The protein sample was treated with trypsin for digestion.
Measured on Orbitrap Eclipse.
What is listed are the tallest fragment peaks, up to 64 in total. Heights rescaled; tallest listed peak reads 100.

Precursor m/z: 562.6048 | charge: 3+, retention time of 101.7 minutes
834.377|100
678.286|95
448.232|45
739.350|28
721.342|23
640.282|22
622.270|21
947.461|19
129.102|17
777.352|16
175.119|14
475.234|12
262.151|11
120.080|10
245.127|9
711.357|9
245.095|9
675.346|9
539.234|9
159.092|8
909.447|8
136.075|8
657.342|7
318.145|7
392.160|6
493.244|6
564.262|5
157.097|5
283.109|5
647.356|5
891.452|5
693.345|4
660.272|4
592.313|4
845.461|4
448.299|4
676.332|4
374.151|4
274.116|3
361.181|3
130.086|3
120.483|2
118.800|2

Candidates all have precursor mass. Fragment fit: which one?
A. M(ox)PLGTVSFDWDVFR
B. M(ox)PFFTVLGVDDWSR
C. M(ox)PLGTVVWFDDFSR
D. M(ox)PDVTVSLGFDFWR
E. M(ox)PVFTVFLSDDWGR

The answer is B. Ion types: b and y; matched: 2 for A, 11 for B, 3 for C, 2 for D and 2 for E.

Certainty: 99%
Ions assigned: 175.12 y1, 262.15 y2, 448.23 y3, 678.29 y5, 777.35 y6, 834.38 y7, 947.46 y8, 245.10 b2, 539.23 b4, 640.28 b5, 739.35 b6, 245.13 y2-NH3, 660.27 y5-H2O, 374.15 b3-H2O, 475.23 b4-CH4SO, 622.27 b5-H2O, 721.34 b6-H2O, 845.46 b8-CH4SO, 891.45 b8-H2O, 711.36 a6, 129.10 int(GV-CO), 157.10 int(GV), 493.24 int(PFFT), 592.31 int(PFFTV), 120.08 immonium F, 159.09 immonium W